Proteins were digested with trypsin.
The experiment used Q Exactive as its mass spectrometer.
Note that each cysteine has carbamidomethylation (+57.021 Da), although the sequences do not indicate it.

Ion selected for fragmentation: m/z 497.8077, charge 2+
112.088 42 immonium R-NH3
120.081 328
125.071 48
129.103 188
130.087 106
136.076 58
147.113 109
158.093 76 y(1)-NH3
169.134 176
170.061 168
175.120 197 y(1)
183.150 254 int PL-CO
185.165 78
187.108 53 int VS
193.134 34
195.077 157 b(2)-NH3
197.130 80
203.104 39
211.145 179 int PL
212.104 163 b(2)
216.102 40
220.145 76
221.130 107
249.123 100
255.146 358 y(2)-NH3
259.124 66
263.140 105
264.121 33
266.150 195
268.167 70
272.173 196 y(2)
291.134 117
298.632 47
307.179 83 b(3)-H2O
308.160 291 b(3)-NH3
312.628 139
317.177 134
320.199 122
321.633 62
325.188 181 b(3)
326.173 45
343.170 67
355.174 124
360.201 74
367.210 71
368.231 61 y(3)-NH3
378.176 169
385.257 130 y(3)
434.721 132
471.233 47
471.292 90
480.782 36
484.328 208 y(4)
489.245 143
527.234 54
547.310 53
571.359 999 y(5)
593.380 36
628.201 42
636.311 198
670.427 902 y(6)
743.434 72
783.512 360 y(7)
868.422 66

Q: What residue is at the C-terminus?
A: Arginine [R].

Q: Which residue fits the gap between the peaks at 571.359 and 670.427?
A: The gap equals 99.068 and corresponds to valine (V), which has a residue mass of 99.068.

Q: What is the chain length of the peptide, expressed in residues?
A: 9 residues long.

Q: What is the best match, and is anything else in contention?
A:
* NPLVSVLPR | high

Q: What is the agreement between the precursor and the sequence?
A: Calc. m/z 497.8058, error +3.7 ppm.

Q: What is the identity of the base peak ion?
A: The identity of the m/z 571.359 peak is y(5): the last 5 residues (SVLPR), charge 1+.

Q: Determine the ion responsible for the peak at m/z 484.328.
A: m/z 484.328 is labelled y(4), which refers to the last 4 residues (VLPR), charge 1+.